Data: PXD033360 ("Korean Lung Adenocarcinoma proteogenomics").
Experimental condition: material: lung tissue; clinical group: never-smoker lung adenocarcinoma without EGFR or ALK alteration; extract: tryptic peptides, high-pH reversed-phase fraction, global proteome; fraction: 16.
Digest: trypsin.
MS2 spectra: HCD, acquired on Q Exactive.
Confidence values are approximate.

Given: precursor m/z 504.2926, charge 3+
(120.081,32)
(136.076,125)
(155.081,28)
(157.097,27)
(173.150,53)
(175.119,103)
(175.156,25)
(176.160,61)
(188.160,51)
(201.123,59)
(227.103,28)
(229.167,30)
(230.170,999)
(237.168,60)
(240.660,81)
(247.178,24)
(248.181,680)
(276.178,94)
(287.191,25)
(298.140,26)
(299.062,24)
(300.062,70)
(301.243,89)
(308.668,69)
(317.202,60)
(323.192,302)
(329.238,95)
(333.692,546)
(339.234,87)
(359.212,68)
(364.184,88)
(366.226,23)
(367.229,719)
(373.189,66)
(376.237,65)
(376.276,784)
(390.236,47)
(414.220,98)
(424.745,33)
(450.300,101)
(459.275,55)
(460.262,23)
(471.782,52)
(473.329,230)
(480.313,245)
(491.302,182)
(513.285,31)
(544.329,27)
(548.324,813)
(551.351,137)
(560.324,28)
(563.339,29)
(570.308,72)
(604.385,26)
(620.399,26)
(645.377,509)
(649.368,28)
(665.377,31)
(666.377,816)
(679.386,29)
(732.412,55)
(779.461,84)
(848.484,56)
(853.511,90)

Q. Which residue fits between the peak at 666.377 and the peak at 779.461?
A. Observed difference: 113.084. Matching residue: leucine or isoleucine (L/I). Residue mass: 113.084.

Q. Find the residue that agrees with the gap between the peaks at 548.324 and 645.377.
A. The peaks are 97.053 apart, matching proline (P) with residue mass 97.053.

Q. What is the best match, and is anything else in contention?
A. [TMT6plex]-HIADLSPGDK[TMT6plex], probability 99%

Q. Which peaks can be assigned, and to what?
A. [(230.17, "cleaved tag"), (666.38, "b4"), (548.32, "y3"), (376.28, "y1"), (367.23, "b1"), (333.69, "b4²⁺"), (645.38, "y4"), (323.19, "y4²⁺"), (480.31, "b2"), (491.30, "y2"), (551.35, "b3"), (276.18, "b3²⁺"), (339.23, "a1"), (779.46, "b5"), (240.66, "b2²⁺"), (201.12, "LS internal"), (848.48, "b6-H2O"), (732.41, "y5"), (390.24, "b5²⁺"), (424.75, "b6-H2O²⁺"), (155.08, "PG internal")]